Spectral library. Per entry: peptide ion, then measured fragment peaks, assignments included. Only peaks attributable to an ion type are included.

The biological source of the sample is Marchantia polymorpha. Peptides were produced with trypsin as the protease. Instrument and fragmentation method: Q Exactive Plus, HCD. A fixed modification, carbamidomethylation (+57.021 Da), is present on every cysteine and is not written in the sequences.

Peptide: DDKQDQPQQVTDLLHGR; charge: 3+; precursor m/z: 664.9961
101.071  35 = Imm-Q
110.071  11 = Imm-H
173.128  6 = int(VT-28)
175.119  12 = y1
185.103  11 = y3^2
198.123  7 = int(QP-28)
201.123  7 = int(VT)
226.118  41 = int(QP)
231.061  6 = b2
232.140  23 = y2
244.093  6 = int(QD)
298.186  8 = y5^2
354.176  29 = int(QPQ)
369.198  30 = y3
406.224  21 = y7^2
453.245  7 = int(PQQV)
455.756  6 = y8^2
469.203  12 = b4-18
478.209  8 = b8^2
482.284  27 = y4
487.216  15 = b4
511.277  7 = y9-17^2
533.728  6 = b9-17^2
542.237  16 = b9^2
575.306  6 = y10-17^2
595.366  34 = y5
602.239  17 = b5
623.830  9 = y11-17^2
632.341  37 = y11^2
659.315  7 = p-17^3
669.315  6 = int(PQQVTD)
687.363  7 = y12-18^2
710.394  33 = y6
712.287  8 = b6-18
713.274  18 = b6-17
730.298  45 = b6
811.441  100 = y7
910.510  47 = y8
938.383  6 = b8-17
955.410  11 = b8
1021.545  13 = y9-17
1038.570  35 = y9
1083.462  9 = b9
Match probability: 99%

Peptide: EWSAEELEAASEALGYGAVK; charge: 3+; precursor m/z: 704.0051
102.055  55 = a1
129.102  17 = y1-18
130.086  16 = y1-17
136.075  36 = Imm-Y
147.112  40 = y1
157.133  14 = int(AL-28)
159.076  16 = int(SA)
185.128  11 = int(AL)
189.086  10 = int(SE-28)
199.070  11 = int(SE-18)
201.086  18 = int(AE)
215.138  9 = int(EL-28)
217.081  20 = int(SE)
228.134  30 = int(GAV)
243.134  13 = int(EL)
246.182  12 = y2
278.112  9 = int(GYG)
288.117  11 = int(SAE)
298.118  23 = b2-18
349.150  13 = int(GYGA)
354.207  9 = y7^2
374.239  25 = y4
385.150  12 = b3-18
417.163  10 = int(SAEE)
456.184  9 = b4-18
537.300  16 = y5
585.233  13 = b5-18
594.323  100 = y6
603.238  10 = b5
707.406  47 = y7
714.266  13 = b6-18
732.276  22 = b6
778.443  51 = y8
827.354  9 = b7-18
845.367  16 = b7
907.496  25 = y9
974.409  14 = b8
994.521  35 = y10
1045.453  14 = b9
1065.555  16 = y11
1116.477  9 = b10
Match probability: 99%

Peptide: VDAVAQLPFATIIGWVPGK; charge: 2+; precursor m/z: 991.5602
120.081  8 = Imm-F
129.102  6 = y1-18
143.117  6 = int(AV-28)
147.112  7 = y1
159.091  5 = Imm-W
171.112  9 = int(AV)
200.102  16 = int(AQ)
204.133  7 = y2
215.102  13 = b2
242.149  7 = int(QL)
286.138  67 = b3
299.170  13 = int(VAQ)
301.185  100 = y3
313.185  10 = int(AQL)
357.175  28 = int(DAVA)
357.213  12 = a4
370.207  4 = int(AVAQ)
385.206  18 = b4
400.254  24 = y4
412.253  6 = int(VAQL)
417.213  5 = int(PFAT)
456.243  16 = b5
530.296  12 = int(PFATI)
567.274  4 = b6-17
584.301  23 = b6
586.338  4 = y5
669.385  5 = a7
680.362  5 = b7-17
697.386  24 = b7
756.444  10 = y7
970.568  8 = y9
1041.600  4 = y10
1285.723  94 = y12
1398.806  15 = y13
1526.870  8 = y14
1597.912  8 = y15
Match probability: 99%

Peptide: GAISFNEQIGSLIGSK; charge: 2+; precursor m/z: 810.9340
101.071  10 = a2
102.055  8 = Imm-E
120.081  27 = Imm-F
129.066  8 = b2
129.102  15 = y1-18
130.086  10 = y1-17
147.112  20 = y1
173.128  6 = int(IS-28)
183.112  6 = int(IS-18)
185.128  6 = int(AI)
201.123  26 = int(IS)
207.112  18 = int(SF-28)
214.154  6 = a3
234.144  14 = y2
235.106  10 = int(SF)
242.149  33 = b3
244.092  11 = int(NE)
262.118  7 = int(FN)
291.165  80 = y3
311.171  28 = b4-18
329.181  27 = b4
372.149  10 = int(NEQ)
404.249  32 = y4
458.240  10 = b5-18
478.192  7 = int(SFNE)
517.335  15 = y5
573.266  6 = b6-17
604.368  16 = y6
661.387  100 = y7
702.306  10 = b7-17
719.336  11 = b7
774.469  59 = y8
830.369  6 = b8-17
884.519  6 = y9-18
885.503  20 = y9-17
902.528  34 = y9
1031.570  34 = y10
1128.593  10 = y11-17
1145.613  55 = y11
1292.684  31 = y12
1379.716  39 = y13
Match probability: 99%

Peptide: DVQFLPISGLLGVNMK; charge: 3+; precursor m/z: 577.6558
101.071  21 = Imm-Q
120.081  33 = Imm-F
129.102  13 = y1-18
130.085  7 = y1-17
147.112  15 = y1
183.149  31 = int(LP-28)
187.107  81 = a2
201.123  7 = int(IS)
211.144  15 = int(LP)
215.102  29 = b2
248.138  15 = int(QF-28)
258.145  6 = int(ISG)
261.158  7 = int(FL)
271.139  22 = int(GVN)
276.133  11 = int(QF)
278.152  18 = y2
280.164  6 = int(PIS-18)
298.175  10 = int(PIS)
343.159  42 = b3
389.218  9 = int(QFL)
392.194  29 = y3
468.278  12 = int(PISGL)
490.227  49 = b4
491.257  8 = y4
548.284  100 = y5
555.814  7 = y11-18^2
564.816  7 = y11^2
603.312  31 = b5
661.369  69 = y6
700.367  13 = b6
831.470  14 = y8
918.501  52 = y9
1128.646  10 = y11
Match probability: 99%